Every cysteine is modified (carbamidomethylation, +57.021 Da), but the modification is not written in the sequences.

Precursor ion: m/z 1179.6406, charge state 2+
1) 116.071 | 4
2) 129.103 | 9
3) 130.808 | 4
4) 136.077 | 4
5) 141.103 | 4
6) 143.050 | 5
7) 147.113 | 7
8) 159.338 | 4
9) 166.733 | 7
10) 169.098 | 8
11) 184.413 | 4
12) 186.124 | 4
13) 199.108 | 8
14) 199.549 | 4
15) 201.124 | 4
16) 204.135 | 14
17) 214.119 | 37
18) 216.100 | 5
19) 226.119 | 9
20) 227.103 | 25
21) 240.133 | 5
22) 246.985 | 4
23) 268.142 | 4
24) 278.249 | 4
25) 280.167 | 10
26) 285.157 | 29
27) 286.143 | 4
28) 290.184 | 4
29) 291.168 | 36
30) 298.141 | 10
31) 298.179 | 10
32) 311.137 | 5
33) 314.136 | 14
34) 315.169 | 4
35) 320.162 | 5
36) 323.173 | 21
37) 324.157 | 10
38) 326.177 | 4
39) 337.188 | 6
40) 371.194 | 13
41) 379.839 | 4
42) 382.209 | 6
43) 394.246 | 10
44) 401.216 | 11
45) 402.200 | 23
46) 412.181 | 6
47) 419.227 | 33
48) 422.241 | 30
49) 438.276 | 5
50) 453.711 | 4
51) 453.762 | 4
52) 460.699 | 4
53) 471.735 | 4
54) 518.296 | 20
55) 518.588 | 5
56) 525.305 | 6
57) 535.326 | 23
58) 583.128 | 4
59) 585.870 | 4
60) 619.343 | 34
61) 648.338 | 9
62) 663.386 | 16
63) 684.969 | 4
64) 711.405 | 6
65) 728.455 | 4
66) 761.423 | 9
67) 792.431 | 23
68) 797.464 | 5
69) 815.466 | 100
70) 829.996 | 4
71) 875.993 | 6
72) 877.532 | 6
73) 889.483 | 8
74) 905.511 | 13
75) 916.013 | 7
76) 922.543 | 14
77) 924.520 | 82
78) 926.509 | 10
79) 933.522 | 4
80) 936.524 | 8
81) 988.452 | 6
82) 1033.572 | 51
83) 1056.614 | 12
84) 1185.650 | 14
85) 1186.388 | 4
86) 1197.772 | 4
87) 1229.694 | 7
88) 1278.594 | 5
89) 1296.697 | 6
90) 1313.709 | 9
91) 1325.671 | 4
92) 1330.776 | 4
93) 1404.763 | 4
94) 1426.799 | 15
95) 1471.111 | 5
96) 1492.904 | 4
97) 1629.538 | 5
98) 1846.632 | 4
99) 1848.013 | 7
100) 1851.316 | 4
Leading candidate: VNAPEPPQVLQELQPVTVQSGK - firm, 99%
Chemical formula: C104H172N28O34
Mass error: +3.2 ppm
Explained intensity: 66%
Source protein: Titin (TTN, Q8WZ42)
Residues: 3233-3254
Protein's organism: Homo sapiens
Measured neutral mass: 2357.267 Da
Order taken from the database: V1-N2, P7-V9, L13-Q14, P15-V16
Fragment annotation: 815.466 is y8, 924.520 is y17(2+), 214.119 is b2, 291.168 is y3, 619.343 is y6, 419.227 is y4, 422.241 is int PPQV, 285.157 is b3, 227.103 is int PE, 535.326 is int PPQVL, 402.200 is y4-17, 323.173 is int PPQ, 518.296 is y5, 663.386 is int PPQVLQ, 1426.799 is y13, 1185.650 is y11, 204.135 is y2, 371.194 is int LQE, 1056.614 is y10, 401.216 is y4-18, 324.157 is int PEP, 298.141 is int APE, 298.179 is int PVT, 280.167 is int PVT-18, 1313.709 is y12, 648.338 is int PEPPQV, 129.103 is y1-18, 226.119 is int PQ, 199.108 is int PE-28, 169.098 is int AP, 147.113 is y1, 916.013 is y17-17(2+), 525.305 is int PVTVQ, 382.209 is b4, 875.993 is y16(2+), 216.100 is int QS, 438.276 is int PQVL, 201.124 is int VT, 141.103 is int AP-28, 186.124 is a2, 315.169 is int VQS

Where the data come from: Sampled organism(s): Homo sapiens. Fragmentation mode: HCD.